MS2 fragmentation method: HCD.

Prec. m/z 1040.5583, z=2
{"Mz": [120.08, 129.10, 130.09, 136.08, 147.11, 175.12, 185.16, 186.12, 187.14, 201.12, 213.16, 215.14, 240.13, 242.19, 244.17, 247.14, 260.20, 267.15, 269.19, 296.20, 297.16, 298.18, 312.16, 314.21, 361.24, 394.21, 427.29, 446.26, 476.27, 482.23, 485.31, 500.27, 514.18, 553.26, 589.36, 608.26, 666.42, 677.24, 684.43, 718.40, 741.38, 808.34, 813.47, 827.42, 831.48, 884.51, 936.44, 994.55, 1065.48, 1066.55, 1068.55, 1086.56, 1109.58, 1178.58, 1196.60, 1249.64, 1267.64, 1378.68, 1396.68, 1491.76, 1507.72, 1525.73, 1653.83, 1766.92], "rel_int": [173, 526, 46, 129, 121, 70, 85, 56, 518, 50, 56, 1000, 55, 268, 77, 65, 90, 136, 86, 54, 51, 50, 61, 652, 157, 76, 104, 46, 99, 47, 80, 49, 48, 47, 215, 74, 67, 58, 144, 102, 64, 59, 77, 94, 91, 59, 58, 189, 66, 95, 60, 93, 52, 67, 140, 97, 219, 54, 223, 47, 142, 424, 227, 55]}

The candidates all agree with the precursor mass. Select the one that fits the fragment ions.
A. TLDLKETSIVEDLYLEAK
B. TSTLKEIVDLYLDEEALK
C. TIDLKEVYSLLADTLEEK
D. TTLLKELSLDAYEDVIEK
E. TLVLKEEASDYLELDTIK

Candidate E: TLVLKEEASDYLELDTIK. Matches among the b and y ions: 2 for A, 3 for B, 2 for C, 1 for D and 24 for E.

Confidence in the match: 99%
Matched peaks: 147.11 is y1, 260.20 is y2, 361.24 is y3, 476.27 is y4, 589.36 is y5, 718.40 is y6, 831.48 is y7, 994.55 is y8, 1109.58 is y9, 1196.60 is y10, 1267.64 is y11, 1396.68 is y12, 1525.73 is y13, 1653.83 is y14, 827.42 is y14++, 215.14 is b2, 314.21 is b3, 427.29 is b4, 684.43 is b6, 813.47 is b7, 884.51 is b8, 1086.56 is b10, 1249.64 is b11, 1491.76 is b13, 129.10 is y1-H2O, 130.09 is y1-NH3, 242.19 is y2-H2O, 1378.68 is y12-H2O, 1507.72 is y13-H2O, 296.20 is b3-H2O, 666.42 is b6-H2O, 1068.55 is b10-H2O, 187.14 is a2, 185.16 is int(LV-CO), 213.16 is int(LV), 500.27 is int(LKEE), 136.08 is imm. Y